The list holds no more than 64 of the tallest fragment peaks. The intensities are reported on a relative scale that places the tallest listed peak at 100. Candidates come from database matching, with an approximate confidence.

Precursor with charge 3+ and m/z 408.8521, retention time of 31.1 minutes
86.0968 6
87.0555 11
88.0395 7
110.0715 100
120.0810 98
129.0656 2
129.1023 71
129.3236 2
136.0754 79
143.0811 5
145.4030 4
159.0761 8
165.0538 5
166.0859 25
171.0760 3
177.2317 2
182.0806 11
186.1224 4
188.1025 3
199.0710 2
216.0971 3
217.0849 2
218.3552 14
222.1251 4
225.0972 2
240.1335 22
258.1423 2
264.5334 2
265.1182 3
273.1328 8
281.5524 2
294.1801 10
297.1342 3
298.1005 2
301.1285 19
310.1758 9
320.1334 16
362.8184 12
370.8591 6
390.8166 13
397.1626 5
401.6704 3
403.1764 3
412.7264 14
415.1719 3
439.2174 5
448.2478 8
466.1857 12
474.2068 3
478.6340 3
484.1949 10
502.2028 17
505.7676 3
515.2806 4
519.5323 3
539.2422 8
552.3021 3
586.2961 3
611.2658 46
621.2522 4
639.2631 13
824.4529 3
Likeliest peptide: HYNSHYEKF
How sure: 99%
Could also be: -
Precursor error: -1.2 ppm
Bond coverage: 7 of 8
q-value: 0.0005
Protein: Astrotactin-2 (ASTN2, O75129)
Position in protein: 1239-1247
Species: Homo sapiens
Residues whose order the peaks leave open: H1-Y2
Ion assignments: {"imm N": 87.0555, "imm H": 110.0715, "imm F": 120.0810, "imm Y": 136.0754, "y1": 166.0859, "int SH": 225.0972, "int EK-H2O": 240.1335, "int EK": 258.1423, "a2": 273.1328, "y2": 294.1801, "b2": 301.1285, "b5^2": 320.1334, "b3-H2O": 397.1626, "b6^2": 401.6704, "precursor-NH3^3": 403.1764, "b3": 415.1719, "b7^2": 466.1857, "a4": 474.2068, "b4-H2O": 484.1949, "b4": 502.2028, "a5": 611.2658, "b5-H2O": 621.2522, "b5": 639.2631}

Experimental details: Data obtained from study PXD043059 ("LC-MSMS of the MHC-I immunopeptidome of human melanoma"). In terms of species, the sample is from Homo sapiens. Conditions of this sample: extract: MHC class I immunoprecipitated peptides. Protease digestion: not performed. Instrument of acquisition: orbitrap.